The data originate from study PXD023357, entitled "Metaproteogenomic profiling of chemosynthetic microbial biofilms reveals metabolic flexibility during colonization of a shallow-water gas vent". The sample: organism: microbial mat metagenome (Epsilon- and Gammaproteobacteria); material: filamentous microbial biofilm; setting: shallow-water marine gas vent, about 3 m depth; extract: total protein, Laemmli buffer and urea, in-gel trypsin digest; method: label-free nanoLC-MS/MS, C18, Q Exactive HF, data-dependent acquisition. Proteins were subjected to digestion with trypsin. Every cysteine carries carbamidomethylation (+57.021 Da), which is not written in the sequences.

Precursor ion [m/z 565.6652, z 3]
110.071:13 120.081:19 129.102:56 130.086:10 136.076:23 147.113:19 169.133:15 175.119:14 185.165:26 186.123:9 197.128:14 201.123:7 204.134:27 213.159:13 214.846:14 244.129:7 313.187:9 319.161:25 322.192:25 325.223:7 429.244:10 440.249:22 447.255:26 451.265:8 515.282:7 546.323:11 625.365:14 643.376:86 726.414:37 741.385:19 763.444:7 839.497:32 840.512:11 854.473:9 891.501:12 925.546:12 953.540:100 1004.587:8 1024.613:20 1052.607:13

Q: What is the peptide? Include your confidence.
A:
* VLIREDLNVPVKDGK - 99%

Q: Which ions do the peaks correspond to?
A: 129.102 [y1-H2O]; 130.086 [y1-NH3]; 147.113 [y1]; 169.133 [internal-VP-CO]; 185.165 [a2]; 186.123 [y2-H2O]; 197.128 [internal-VP]; 204.134 [y2]; 213.159 [b2]; 244.129 [internal-KD]; 313.187 [y6-H2O++]; 319.161 [y3]; 322.192 [y6++]; 325.223 [internal-PVK]; 429.244 [y4-H2O]; 440.249 [internal-PVKD]; 447.255 [y4]; 546.323 [y5]; 625.365 [y6-H2O]; 643.376 [y6]; 726.414 [b6]; 839.497 [b7]; 925.546 [a8]; 953.540 [b8]; 1024.613 [a9]; 1052.607 [b9]

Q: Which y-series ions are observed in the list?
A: y1, y2, y3, y4, y5 and y6.

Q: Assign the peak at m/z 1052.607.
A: m/z 1052.607 is due to b9, that is, the first 9 residues (VLIREDLNV), charge 1+.

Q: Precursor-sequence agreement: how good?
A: Against the calculated m/z of 565.6648, the error is +0.6 ppm.

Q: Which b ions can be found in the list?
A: b2, b6, b7, b8 and b9.